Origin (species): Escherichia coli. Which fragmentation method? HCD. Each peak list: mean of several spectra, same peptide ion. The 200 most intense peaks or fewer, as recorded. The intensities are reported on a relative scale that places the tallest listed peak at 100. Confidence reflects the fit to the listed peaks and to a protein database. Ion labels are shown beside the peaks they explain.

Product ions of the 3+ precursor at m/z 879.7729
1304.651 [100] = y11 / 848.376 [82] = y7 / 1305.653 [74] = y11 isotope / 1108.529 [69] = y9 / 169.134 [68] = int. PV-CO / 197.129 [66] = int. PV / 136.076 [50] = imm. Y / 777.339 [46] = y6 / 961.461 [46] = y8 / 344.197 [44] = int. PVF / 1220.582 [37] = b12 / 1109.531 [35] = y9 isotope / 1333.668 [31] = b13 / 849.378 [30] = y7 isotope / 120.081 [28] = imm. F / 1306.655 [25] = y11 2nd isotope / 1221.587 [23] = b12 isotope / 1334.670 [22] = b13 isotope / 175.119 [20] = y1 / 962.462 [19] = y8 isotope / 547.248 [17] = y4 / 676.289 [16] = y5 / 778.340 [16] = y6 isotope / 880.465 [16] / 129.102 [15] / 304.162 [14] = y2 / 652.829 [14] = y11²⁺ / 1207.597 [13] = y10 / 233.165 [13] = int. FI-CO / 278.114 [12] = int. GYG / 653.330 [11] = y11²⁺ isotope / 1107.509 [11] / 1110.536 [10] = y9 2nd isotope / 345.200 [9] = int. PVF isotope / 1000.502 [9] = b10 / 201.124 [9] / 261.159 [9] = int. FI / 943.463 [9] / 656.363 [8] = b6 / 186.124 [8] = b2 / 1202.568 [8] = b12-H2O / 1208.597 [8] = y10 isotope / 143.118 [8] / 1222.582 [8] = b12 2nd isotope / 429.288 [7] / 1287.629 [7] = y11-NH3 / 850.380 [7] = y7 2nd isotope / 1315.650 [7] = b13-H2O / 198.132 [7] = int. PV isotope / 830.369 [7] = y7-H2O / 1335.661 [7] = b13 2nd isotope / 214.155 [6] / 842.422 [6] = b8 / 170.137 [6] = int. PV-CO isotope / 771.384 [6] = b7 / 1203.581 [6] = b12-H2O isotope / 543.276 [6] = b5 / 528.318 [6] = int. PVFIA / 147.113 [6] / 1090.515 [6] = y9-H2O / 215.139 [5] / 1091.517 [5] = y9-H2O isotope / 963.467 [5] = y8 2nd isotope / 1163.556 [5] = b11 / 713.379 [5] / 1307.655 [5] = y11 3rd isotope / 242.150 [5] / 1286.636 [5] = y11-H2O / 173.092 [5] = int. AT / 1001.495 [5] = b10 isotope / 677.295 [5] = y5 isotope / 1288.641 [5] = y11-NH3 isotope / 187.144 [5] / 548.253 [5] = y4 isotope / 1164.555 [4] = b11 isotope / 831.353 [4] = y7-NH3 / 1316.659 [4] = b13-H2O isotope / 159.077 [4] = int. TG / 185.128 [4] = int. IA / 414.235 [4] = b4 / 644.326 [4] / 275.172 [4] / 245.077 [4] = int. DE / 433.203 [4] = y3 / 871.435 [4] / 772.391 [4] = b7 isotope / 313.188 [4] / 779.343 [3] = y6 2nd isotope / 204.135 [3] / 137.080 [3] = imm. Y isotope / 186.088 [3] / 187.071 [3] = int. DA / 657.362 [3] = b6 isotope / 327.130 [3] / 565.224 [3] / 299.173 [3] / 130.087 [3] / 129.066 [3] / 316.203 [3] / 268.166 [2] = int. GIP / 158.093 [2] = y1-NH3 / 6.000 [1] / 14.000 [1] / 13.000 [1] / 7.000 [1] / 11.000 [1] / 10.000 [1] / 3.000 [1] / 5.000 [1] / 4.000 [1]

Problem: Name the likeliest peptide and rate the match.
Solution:
* GKLDEIDATGYGIPVFIATENEER (very high, 99%)

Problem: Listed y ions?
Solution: y1, y2, y3, y4, y5, y6, y7, y8, y9, y10 and y11.

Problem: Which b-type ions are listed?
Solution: b2, b4, b5, b6, b7, b8, b10, b11, b12 and b13.

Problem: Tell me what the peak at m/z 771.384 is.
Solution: The peak at m/z 771.384 is the ion b7, which here means the first 7 residues (GKLDEID), charge 1+.